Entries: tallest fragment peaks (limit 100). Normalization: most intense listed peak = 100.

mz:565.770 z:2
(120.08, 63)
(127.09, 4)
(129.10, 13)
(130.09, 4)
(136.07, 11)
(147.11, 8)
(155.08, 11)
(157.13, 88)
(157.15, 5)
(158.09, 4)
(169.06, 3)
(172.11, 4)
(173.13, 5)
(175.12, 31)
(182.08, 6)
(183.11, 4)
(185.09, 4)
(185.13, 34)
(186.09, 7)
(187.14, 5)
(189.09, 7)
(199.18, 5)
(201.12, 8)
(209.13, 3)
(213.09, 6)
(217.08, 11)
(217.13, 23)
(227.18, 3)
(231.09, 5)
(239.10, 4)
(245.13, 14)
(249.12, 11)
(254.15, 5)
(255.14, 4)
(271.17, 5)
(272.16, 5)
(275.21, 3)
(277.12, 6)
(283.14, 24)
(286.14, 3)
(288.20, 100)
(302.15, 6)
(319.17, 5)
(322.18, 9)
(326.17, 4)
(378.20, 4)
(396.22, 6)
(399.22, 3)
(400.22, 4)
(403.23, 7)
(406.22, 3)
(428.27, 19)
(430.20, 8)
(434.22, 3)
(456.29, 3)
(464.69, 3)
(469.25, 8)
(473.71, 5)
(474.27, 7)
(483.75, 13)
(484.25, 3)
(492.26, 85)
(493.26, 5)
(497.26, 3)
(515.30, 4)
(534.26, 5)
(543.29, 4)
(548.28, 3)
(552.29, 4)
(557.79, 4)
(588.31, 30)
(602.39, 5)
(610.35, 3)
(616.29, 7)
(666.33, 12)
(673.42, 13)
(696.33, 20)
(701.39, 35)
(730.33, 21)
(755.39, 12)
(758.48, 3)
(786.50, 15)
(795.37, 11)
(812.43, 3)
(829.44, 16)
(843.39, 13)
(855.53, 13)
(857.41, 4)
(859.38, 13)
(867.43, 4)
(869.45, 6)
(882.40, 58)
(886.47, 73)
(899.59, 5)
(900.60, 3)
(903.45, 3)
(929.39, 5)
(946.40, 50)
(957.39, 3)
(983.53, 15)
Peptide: ALSENM(ox)FFR (0.99)
Matched intensity: 34%; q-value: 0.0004; Protein match: Protein DDI1 homolog 1 (ddi-1, Q17569); Location: 146-154; Taxon: Caenorhabditis elegans
Interpreted peaks: 175.12 y1 | 322.18 y2 | 469.25 y3 | 616.29 y4 | 730.33 y5 | 859.38 y6 | 946.40 y7 | 473.71 y7²⁺ | 185.13 b2 | 272.16 b3 | 158.09 y1-NH3 | 552.29 y4-CH4SO | 666.33 y5-CH4SO | 795.37 y6-CH4SO | 882.40 y7-CH4SO | 929.39 y7-NH3 | 464.69 y7-H2O²⁺ | 254.15 b3-H2O | 157.13 a2 | 120.08 imm(F)

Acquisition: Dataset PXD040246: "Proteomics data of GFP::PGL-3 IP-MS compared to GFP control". Taxon: Caenorhabditis elegans. Enzyme used for proteolysis: trypsin. Acquisition: HCD on Orbitrap Exploris 480.